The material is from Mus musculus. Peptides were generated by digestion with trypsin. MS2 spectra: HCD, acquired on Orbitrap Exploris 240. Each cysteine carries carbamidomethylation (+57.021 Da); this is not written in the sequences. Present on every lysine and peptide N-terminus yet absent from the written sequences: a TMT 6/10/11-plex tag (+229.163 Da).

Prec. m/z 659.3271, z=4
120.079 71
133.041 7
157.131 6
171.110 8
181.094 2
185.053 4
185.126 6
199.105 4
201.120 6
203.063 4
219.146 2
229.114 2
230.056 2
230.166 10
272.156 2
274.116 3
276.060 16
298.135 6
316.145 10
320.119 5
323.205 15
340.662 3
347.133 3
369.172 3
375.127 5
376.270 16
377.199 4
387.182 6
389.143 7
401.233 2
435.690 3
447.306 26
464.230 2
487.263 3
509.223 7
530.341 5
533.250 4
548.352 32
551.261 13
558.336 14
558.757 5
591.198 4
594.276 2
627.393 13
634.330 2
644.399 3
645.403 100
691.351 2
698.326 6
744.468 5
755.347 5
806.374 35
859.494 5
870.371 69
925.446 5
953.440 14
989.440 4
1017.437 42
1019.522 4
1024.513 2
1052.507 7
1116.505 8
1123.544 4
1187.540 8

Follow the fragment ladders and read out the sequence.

The 4+ precursor ion, m/z 659.3271, has neutral mass 2633.279 Da.

y series, read from the C-terminus, starting from water plus a proton (19.018):
y1 376.270: +357.252 = K(+229.16)
y2 447.306: +71.036 = A
y3 548.352: +101.046 = T
y4 645.403: +97.051 = P
y5 744.468: +99.065 = V
y6 859.494: +115.026 = D
y7 1019.522: +160.028 = C(+57.02)
Subtracting the last y ion from MH+: 1614.76 = an unassigned stretch

b ladder as read from the N-terminus, with a proton (1.007) as the base:
b1 377.199: +376.192 = M(+15.99) with the terminal +229.16
b2 464.230: +87.031 = S
b3 551.261: +87.031 = S
b4 698.326: +147.065 = F
b5 755.347: +57.021 = G
b6 870.371: +115.024 = D
b7 1017.437: +147.066 = F
b8 1116.505: +99.068 = V
b9 1187.540: +71.035 = A

b 1187.540 plus y 1019.522 differs from the neutral mass plus two protons by 428.23 = an unassigned stretch

The steps fix M[+15.9949]SSFGDFVA<gap 428.23>CDVPTAK, where a mass stands for residues that they leave open.

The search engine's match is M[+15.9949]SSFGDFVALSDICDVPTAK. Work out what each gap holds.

LSDI accounts for the 428.23 gap (calc. 428.227).
Total: 2633.312 Da calculated, 2633.279 Da from the precursor.

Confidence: secure, 99%
Interpreted peaks: 120.079 = immonium F, 133.041 = immonium C(cam), 157.131 = AL-CO internal, 171.110 = VA internal, 181.094 = PT-H2O internal, 185.053 = SD-H2O internal, 185.126 = AL internal, 199.105 = PT internal, 201.120 = LS internal, 203.063 = SD internal, 229.114 = DI internal, 230.166 = intact tag, 272.156 = ALS internal, 274.116 = IC internal, 276.060 = CD internal, 298.135 = LSD-H2O internal, 316.145 = LSD internal, 320.119 = FGD internal, 323.205 = y4++, 375.127 = CDV internal, 376.270 = y1, 377.199 = b1, 387.182 = ALSD internal, 389.143 = DIC internal, 447.306 = y2, 464.230 = b2, 487.263 = b3-CH4SO, 530.341 = y3-H2O, 533.250 = b3-H2O, 548.352 = y3, 551.261 = b3, 627.393 = y4-H2O, 634.330 = b4-CH4SO, 645.403 = y4, 691.351 = b5-CH4SO, 698.326 = b4, 744.468 = y5, 755.347 = b5, 806.374 = b6-CH4SO, 859.494 = y6, 870.371 = b6, 953.440 = b7-CH4SO, 989.440 = a7, 1017.437 = b7, 1019.522 = y7, 1052.507 = b8-CH4SO, 1116.505 = b8, 1123.544 = b9-CH4SO, 1187.540 = b9